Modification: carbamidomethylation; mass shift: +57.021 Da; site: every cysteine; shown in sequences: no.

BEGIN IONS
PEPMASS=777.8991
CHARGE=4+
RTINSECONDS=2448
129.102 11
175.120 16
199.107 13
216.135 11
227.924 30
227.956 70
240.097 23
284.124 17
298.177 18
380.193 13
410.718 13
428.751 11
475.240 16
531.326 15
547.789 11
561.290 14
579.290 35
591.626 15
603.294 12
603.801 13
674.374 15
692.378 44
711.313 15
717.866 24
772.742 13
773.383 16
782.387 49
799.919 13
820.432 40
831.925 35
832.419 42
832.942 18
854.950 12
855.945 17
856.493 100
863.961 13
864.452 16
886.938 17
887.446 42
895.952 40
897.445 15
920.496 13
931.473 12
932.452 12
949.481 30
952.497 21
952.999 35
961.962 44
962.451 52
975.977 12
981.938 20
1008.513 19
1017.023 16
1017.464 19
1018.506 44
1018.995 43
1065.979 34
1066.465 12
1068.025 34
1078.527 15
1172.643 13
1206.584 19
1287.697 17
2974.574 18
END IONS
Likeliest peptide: ELHAQLQEQQIQVEM[Oxidation]DTSKPDLTAALR - 0.99
Elemental formula: C131H218N38O47S; Monoisotopic mass: 3107.5557 Da; Matched intensity: 48%; Backbone bonds with an ion: 14 of 26; Order taken from the database: E1-H3, A4-Q5, D16-K19, P20-L22, T23-L26
Labelled peaks: 175.12: y1, 216.14: int. SK, 380.19: b3, 410.72: b7^2, 428.75: y8^2, 475.24: b8^2, 531.33: y5, 579.29: b5, 603.29: b10^2, 603.80: b10^2 13C, 674.37: b6-H2O, 692.38: b6, 717.87: y13^2, 773.38: p-H2O^4, 782.39: y14^2, 799.92: y15-CH4SO^2, 820.43: b7, 831.93: y15^2, 856.49: y8, 886.94: y16-H2O^2, 887.45: y16-NH3^2, 895.95: y16^2, 920.50: y17-CH4SO^2, 931.47: b8-H2O, 932.45: b8-NH3, 949.48: b8, 952.50: y17^2, 953.00: y17^2 13C, 1287.70: y12

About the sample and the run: Species listed for the study: Mus musculus and Heterocephalus glaber. The sample: extract: in-gel tryptic digest. Enzyme: trypsin. These are HCD spectra acquired on Orbitrap Exploris 480.